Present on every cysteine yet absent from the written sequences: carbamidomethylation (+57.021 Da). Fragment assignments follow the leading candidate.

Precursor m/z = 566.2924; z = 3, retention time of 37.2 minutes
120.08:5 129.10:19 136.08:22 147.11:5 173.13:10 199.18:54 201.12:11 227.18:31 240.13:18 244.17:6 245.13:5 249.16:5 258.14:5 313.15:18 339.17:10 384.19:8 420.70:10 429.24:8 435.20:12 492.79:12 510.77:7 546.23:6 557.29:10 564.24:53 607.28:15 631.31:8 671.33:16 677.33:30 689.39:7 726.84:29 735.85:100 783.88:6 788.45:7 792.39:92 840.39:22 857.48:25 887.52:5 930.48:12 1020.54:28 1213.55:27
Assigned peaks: Imm-F at 120.08, y1-H2O at 129.10, Imm-Y at 136.08, y1 at 147.11, a2 at 199.18, b2 at 227.18, int(PF) at 245.13, y2-NH3 at 258.14, y5++ at 339.17, y6++ at 420.70, b7++ at 429.24, y3 at 435.20, b8++ at 510.77, y4-H2O at 546.23, y4 at 564.24, y9++ at 607.28, y10++ at 671.33, y5 at 677.33, y11-H2O++ at 726.84, y11++ at 735.85, y12-NH3++ at 783.88, y12++ at 792.39, y6 at 840.39, b7 at 857.48, b8 at 1020.54, y9 at 1213.55
ID: ILEKPFEYIECQK
Posterior probability: 0.99
Molecular formula: C78H121N17O23S
Theoretical neutral mass: 1695.8542 Da
Share of listed intensity explained: 83%
Stretches of unproven order: P5-E7, C11-Q12

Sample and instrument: The sample: run type: standard. Tandem mass spectra were obtained by HCD. No biological sample was used; the peptides were synthesised.